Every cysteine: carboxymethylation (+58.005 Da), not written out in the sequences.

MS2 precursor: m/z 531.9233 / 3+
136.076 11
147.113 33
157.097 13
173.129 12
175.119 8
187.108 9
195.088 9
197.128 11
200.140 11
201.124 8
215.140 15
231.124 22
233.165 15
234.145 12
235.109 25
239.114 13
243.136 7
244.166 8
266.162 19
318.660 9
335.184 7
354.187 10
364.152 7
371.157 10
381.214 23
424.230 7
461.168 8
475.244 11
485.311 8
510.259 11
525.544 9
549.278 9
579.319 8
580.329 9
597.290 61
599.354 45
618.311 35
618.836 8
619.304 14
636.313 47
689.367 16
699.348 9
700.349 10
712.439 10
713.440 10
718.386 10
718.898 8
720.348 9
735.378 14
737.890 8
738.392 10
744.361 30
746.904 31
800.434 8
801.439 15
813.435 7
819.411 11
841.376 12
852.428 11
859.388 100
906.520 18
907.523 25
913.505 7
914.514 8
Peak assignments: 147.113: y1 +K; 234.145: y2 +S; 735.378: y6; 744.361: b7; 859.388: b8 +D; 841.376: b8-H2O
Possible sequences:
#1 LVIECGADCNILSK: likely

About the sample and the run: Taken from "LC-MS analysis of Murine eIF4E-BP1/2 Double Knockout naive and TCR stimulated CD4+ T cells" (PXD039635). The sample analysed here came from Mus musculus. Sample details: material: CD4+ T cells. The digest was prepared with trypsin. Instrument used: Orbitrap Fusion.